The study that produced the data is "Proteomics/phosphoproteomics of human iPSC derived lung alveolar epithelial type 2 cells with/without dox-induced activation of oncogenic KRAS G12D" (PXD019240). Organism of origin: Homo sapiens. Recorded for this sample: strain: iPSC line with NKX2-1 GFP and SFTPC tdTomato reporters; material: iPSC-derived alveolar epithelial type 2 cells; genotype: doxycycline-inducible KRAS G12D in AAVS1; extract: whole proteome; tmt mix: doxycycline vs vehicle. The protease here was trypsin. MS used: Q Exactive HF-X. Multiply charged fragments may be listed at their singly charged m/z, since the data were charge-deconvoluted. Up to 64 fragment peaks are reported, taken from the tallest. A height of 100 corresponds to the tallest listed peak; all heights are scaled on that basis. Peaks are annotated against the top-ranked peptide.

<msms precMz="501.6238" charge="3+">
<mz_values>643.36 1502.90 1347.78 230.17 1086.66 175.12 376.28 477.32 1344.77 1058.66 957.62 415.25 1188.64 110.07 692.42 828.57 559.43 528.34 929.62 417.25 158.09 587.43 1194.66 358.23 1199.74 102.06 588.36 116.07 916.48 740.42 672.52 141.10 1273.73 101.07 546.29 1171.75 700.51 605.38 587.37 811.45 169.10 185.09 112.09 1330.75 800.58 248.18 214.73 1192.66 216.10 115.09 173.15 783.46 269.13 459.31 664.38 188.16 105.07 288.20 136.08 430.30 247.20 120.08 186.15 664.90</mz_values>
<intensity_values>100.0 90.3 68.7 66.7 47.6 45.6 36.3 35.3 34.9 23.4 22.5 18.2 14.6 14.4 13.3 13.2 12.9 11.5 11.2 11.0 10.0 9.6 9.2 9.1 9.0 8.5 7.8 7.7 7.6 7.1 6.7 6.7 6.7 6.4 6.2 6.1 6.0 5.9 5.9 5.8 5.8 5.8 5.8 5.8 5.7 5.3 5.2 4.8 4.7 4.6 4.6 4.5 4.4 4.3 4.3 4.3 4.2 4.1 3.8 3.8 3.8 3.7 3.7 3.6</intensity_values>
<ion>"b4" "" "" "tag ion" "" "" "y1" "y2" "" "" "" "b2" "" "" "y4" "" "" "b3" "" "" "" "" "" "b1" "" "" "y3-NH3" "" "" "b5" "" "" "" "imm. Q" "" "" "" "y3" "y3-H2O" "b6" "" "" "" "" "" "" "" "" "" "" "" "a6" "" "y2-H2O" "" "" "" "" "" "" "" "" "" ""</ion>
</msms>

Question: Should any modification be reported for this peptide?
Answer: Yes, the peptide is modified: a TMT 6/10/11-plex tag on the N-terminus and a TMT 6/10/11-plex tag on K10.

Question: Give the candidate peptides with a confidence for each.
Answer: (+229.16)-QGLDPASQTK(+229.16), high, 99%